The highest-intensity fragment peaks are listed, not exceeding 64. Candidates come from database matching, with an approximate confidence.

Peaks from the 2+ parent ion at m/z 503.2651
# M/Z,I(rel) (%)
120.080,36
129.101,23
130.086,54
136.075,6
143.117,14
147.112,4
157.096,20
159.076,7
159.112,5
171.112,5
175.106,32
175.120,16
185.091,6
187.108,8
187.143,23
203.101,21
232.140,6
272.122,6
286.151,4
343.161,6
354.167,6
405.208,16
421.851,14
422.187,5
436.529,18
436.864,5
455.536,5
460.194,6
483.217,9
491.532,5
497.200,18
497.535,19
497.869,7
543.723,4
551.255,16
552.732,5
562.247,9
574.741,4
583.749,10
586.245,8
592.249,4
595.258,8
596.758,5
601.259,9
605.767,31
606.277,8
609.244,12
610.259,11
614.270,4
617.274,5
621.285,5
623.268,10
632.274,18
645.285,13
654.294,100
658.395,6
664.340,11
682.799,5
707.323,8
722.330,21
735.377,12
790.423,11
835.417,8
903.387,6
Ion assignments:
130.086 y1-NH3
129.101 y1-H2O
722.330 y6
143.117 a2
609.244 y5
835.417 y7
187.108 y2-NH3
171.112 b2
147.112 y1
Likeliest peptide: GLILNC[Carbamidomethyl]MGK - 99%
Monoisotopic mass: 1004.5147 Da; Precursor error: +0.9 ppm; Backbone bonds with an ion: 4 of 8; Protein: N-alpha-acetyltransferase 16, NatA auxiliary subunit (hpo-29, Q8WTL6); Location: 60-68; Protein's organism: Caenorhabditis elegans

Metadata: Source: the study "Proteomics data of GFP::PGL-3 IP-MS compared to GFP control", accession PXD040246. The sample comes from Caenorhabditis elegans. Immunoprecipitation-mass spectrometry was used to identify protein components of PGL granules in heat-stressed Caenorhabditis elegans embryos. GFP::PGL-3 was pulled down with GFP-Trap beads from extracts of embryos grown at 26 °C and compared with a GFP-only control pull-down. Sample details: material: embryos; treatment: heat stress (26 °C); extract: GFP-Trap immunoprecipitation. Enzymatic digestion was performed using trypsin. Instrument: Orbitrap Exploris 480 (fragmentation by HCD).